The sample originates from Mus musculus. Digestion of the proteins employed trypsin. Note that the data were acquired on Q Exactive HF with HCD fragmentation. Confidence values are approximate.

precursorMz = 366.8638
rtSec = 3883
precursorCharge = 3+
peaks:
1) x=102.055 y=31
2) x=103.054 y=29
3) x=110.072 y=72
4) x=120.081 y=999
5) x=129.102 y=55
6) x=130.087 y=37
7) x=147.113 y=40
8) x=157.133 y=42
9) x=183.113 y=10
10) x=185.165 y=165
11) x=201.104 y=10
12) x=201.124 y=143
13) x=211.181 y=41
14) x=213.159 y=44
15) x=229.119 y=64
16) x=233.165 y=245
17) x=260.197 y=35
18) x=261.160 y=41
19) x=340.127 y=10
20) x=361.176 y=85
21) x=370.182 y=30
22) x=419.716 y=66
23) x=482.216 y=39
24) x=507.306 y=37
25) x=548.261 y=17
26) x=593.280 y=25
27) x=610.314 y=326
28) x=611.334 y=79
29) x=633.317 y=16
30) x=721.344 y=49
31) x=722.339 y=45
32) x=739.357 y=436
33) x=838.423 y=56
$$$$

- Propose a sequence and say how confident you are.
  FLVECFRGK
Probability correct: 99%

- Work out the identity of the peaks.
  102.055 = immonium E; 120.081 = immonium F; 129.102 = y1-H2O; 130.087 = y1-NH3; 147.113 = y1; 185.165 = internal LV-CO; 201.124 = internal VE-CO; 213.159 = internal LV; 229.119 = internal VE; 233.165 = a2; 261.160 = b2; 361.176 = y6-H2O 2+; 370.182 = y6 2+; 419.716 = y7 2+; 507.306 = y4; 610.314 = y5; 721.344 = b6-H2O; 838.423 = y7

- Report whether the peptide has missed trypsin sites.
  Yes, 1: after R7.

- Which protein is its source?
  Guanine nucleotide-binding protein subunit alpha-13 (Gna13, P27601), residues 325 to 333.

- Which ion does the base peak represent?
  m/z 120.081: immonium F, the immonium ion of phenylalanine.